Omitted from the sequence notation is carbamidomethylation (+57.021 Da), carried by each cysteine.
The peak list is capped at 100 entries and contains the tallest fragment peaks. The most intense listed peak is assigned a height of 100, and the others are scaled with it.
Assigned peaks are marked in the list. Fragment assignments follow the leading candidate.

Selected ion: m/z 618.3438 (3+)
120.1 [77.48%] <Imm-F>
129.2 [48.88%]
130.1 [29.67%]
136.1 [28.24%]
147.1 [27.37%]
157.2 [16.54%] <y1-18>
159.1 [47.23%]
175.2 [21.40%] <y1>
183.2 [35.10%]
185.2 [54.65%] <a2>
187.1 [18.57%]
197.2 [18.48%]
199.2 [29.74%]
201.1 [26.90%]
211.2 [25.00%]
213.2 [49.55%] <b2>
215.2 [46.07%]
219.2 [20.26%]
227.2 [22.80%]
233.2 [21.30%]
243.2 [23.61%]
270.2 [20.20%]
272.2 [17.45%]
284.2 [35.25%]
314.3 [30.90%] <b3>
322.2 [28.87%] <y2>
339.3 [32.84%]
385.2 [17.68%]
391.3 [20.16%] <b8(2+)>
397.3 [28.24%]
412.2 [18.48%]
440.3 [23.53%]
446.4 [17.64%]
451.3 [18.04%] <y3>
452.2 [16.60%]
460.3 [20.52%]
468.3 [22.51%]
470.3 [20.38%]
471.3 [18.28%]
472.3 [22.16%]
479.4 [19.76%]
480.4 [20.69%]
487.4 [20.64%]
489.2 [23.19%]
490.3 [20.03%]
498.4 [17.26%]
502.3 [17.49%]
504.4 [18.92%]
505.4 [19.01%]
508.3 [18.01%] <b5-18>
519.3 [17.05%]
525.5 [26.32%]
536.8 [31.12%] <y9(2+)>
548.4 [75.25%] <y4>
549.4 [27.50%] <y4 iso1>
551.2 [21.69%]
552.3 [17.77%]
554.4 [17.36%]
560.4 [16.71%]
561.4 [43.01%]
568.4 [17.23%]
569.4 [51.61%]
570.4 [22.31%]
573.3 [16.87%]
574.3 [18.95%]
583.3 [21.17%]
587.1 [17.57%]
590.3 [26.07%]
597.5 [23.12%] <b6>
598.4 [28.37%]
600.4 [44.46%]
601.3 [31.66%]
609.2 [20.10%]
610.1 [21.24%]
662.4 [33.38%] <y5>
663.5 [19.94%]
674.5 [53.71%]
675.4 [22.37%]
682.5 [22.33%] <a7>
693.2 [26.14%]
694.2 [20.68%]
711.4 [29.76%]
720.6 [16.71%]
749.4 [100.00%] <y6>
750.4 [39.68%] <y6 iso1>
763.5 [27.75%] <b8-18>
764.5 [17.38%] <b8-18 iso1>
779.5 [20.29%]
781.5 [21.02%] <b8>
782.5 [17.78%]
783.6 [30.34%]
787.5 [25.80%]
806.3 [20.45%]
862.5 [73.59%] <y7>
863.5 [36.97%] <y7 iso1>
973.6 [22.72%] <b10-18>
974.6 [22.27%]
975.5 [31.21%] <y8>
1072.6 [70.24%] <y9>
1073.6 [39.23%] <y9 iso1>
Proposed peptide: VLTPDALAPLLSNPEFR (prob. 0.99)
Mods: none
Molecular formula: C85H137N21O25
Calculated mass: 1852.0094 Da
Share of listed intensity explained: 36%
Backbone bonds with an ion: 12 of 16
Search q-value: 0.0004
Source protein: Proteasomal ubiquitin receptor ADRM1 (A0A913WYS3)
Position in protein: 271-287
Taxon: Exaiptasia diaphana

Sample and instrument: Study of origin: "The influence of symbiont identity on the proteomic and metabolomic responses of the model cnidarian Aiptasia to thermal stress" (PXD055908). Sample species: Exaiptasia diaphana. Experimental condition: material: host tissue fraction (symbionts removed). Protease used: trypsin. MS/MS on Orbitrap Fusion Lumos, fragmentation by HCD. Expect fragment mass errors of up to 0.5 m/z.